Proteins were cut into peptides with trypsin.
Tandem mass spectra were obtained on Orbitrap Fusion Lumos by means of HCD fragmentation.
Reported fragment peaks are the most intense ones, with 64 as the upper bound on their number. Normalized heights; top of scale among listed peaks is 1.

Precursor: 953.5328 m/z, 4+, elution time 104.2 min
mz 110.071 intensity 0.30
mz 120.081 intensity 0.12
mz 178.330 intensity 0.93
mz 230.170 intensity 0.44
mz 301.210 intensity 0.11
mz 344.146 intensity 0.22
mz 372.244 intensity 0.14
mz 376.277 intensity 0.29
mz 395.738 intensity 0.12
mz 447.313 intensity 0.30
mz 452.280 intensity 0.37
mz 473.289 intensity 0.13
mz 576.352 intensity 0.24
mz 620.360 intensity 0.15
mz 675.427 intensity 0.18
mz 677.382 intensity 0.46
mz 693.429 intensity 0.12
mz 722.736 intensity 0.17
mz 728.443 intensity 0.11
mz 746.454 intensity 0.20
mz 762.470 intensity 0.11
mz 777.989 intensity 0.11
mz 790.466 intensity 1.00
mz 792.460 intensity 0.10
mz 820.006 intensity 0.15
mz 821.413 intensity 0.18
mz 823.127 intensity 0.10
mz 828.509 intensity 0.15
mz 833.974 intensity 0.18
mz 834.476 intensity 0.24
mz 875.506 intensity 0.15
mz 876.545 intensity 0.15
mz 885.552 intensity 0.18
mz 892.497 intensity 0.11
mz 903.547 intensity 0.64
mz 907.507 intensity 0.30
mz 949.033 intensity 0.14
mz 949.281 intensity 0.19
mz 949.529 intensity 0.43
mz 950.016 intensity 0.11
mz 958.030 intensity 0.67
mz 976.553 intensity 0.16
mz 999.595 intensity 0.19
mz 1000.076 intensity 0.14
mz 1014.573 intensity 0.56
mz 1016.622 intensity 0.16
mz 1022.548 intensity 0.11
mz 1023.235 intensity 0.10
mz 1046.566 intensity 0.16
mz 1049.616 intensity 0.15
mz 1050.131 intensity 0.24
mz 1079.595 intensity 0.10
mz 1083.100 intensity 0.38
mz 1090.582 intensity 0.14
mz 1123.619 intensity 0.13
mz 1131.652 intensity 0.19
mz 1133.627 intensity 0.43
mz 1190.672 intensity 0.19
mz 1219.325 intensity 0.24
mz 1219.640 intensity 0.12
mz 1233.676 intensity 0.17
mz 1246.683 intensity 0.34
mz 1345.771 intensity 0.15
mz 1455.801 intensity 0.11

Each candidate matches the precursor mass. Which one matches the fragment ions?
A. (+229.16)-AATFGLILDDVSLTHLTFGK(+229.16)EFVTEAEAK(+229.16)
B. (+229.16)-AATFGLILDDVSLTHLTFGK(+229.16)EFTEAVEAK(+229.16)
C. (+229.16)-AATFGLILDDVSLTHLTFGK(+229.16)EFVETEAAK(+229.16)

The answer is B. Matching b and y ions: 25 for A, 29 for B and 24 for C.

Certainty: 99%
Explained peaks: 110.07 imm. H, 120.08 imm. F, 230.17 whole tag, 301.21 b1, 344.15 int LDD, 372.24 b2, 376.28 y1, 447.31 y2, 473.29 b3, 576.35 y3, 620.36 b4, 675.43 y4, 677.38 b5, 728.44 y5-H2O, 746.45 y5, 762.47 a6, 790.47 b6, 833.97 y11++, 834.48 y11++ isotope, 875.51 y6, 885.55 b7-H2O, 892.50 b15++, 903.55 b7, 907.51 y12++, 949.03 b16++, 949.28 parent-NH3++++, 949.53 y13-NH3++, 958.03 y13++, 976.55 y7, 1014.57 y14++, 1016.62 b8, 1022.55 b24+++, 1083.10 y15++, 1123.62 y8, 1131.65 b9, 1133.63 y16++, 1233.68 y18++, 1246.68 b10, 1345.77 b11